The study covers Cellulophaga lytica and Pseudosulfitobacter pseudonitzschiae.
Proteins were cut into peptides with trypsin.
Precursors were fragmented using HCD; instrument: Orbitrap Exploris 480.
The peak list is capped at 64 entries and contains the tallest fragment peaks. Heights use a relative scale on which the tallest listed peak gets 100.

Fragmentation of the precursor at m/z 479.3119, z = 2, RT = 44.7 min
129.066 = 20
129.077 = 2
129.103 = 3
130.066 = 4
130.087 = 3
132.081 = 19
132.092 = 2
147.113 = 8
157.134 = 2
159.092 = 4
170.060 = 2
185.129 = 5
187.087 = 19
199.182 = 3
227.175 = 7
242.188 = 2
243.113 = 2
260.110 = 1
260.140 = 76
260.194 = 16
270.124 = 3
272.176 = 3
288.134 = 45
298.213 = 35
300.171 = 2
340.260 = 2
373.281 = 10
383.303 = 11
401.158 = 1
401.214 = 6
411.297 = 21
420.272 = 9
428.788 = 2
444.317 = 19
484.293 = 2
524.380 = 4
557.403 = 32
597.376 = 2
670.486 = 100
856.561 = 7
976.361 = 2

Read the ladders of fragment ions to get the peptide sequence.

Neutral mass 956.609 Da (precursor m/z 479.3119, 2+).

For the y series, read from the C-terminus and start from water plus a proton (19.018):
y1 147.113: +128.095 = K
y2 260.194: +113.081 = L/I
y3 373.281: +113.087 = L/I
y4 444.317: +71.036 = A
y5 557.403: +113.086 = L/I
y6 670.486: +113.083 = L/I
y7 856.561: +186.075 = W
Taking the last y ion from MH+ leaves 101.06 = T

b series from the N-terminal end, starting value H+ (1.007):
b2 288.134: +287.127 = a gap consistent with M + R, or T + W
b3 401.214: +113.080 = L/I

The match is TWLIAILK (calculated mass 956.606 Da). The steps do not tell L from I, so the letters chosen there are not shown by the ladders.

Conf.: confident, 99%
Annotated peaks: y1-H2O (129.103); y1-NH3 (130.087); y1 (147.113); internal IA-CO (157.134); imm(W) (159.092); internal IA (185.129); internal LI-CO (199.182); internal LI (227.175); y2-H2O (242.188); a2 (260.140); y2 (260.194); b2-H2O (270.124); internal WL-CO (272.176); b2 (288.134); internal LIA (298.213); internal WL (300.171); y3 (373.281); b3 (401.214); internal LIAI (411.297); y7-NH3^2+ (420.272); y7^2+ (428.788); y4 (444.317); internal WLIA (484.293); y5 (557.403); y6 (670.486); y7 (856.561)